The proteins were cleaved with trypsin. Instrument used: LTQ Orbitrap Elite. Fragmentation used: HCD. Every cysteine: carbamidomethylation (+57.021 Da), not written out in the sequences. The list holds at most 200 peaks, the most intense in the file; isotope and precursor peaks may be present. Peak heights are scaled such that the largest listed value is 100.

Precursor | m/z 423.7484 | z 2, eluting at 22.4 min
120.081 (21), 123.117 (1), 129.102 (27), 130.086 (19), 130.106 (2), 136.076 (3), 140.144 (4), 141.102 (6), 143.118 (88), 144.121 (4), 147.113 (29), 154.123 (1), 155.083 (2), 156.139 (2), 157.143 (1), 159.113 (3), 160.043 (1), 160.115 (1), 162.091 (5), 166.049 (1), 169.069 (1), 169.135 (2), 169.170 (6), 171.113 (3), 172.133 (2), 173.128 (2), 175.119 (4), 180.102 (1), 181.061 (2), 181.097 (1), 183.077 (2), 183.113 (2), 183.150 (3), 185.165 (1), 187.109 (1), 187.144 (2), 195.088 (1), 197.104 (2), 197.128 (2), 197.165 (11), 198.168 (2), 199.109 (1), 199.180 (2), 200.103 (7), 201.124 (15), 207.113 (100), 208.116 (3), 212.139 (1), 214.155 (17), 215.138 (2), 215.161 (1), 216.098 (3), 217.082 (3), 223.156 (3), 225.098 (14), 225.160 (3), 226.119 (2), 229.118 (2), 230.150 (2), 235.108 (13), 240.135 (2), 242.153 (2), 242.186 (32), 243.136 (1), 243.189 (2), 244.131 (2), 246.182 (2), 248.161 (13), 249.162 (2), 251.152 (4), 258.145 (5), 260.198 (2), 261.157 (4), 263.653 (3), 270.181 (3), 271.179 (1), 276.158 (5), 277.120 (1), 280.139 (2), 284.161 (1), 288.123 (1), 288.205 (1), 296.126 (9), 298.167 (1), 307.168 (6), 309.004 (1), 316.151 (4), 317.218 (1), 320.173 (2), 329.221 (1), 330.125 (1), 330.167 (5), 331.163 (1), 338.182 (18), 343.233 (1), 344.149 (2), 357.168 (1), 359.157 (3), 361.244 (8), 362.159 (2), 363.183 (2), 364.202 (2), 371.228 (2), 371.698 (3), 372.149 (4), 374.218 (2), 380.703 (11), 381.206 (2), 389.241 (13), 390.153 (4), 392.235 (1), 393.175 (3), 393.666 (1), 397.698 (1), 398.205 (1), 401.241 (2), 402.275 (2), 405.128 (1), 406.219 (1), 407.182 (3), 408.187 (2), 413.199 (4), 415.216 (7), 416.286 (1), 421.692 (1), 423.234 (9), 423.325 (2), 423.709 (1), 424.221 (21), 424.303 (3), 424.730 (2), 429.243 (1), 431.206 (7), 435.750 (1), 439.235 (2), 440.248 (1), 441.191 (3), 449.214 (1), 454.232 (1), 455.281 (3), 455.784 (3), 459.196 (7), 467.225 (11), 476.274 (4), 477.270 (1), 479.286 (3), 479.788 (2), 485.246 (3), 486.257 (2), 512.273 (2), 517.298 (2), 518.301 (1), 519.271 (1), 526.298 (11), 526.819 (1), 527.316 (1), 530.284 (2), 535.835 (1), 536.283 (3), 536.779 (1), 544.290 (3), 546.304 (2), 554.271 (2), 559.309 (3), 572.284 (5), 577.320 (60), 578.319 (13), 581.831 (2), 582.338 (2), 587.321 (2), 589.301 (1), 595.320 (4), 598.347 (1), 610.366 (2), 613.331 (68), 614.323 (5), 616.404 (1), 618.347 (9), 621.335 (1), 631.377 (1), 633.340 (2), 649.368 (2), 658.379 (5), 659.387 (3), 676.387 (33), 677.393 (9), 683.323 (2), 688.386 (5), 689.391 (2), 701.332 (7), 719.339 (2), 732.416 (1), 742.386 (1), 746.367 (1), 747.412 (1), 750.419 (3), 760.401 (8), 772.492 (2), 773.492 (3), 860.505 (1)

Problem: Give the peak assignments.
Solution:
143.118 a2
577.320 y5
676.387 y6
242.186 a3
147.113 y1
129.102 y1-18
130.086 y1-17
578.319 y5 iso1
248.161 y2
677.393 y6 iso1
658.379 y6-18
330.167 internal-TID
476.274 y4
144.121 a2 iso1
659.387 y6-18 iso1
270.181 b3
171.113 b2
559.309 y5-18
230.150 y2-18
243.189 a3 iso1
374.218 y7(2+)
130.106 y1-18 iso1
371.228 b4
249.162 y2 iso1
343.233 a4

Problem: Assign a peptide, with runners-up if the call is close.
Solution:
1) VAVTIDTK 90%
2) VAVTDITK 5%
Two adjacent residues could be the other way round.

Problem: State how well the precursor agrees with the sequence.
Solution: Taking 423.7502 as the calculated m/z, the error equals -4.2 ppm.

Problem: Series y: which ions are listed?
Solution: y1, y2, y4, y5, y6 and y7.

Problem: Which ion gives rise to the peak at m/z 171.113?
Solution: The m/z 171.113 peak is b2, meaning the first 2 residues (VA), charge 1+.

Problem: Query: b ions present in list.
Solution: b2, b3 and b4.